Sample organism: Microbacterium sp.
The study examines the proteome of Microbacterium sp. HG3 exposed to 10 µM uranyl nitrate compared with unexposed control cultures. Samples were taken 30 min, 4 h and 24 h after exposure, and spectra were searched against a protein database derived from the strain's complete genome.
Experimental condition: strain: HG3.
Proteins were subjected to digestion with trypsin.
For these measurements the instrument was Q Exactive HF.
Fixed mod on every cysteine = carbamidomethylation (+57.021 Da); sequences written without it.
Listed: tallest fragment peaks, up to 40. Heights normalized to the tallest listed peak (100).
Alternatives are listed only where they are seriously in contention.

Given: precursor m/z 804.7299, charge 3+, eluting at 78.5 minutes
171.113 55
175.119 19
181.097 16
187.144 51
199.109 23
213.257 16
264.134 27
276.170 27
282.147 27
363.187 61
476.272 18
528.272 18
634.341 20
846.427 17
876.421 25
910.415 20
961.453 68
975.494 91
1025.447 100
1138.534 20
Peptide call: FKEWGVEVPTTLDEM(ox)SALTDK
Confidence: 0.90
Runners-up: none in contention
Mods: oxidation on M15
Formula: C107H166N24O37S
Error: +4.7 ppm
Explained intensity: 76%
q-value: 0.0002
Observed mass: 2411.168 Da
Peak annotations: 1025.447 is y9; 975.494 is b8; 961.453 is y9-CH4SO; 363.187 is y3; 171.113 is internal PT-CO; 276.170 is b2; 876.421 is b7; 199.109 is internal PT; 1138.534 is y10; 910.415 is y8; 634.341 is y6; 476.272 is y4; 181.097 is internal PT-H2O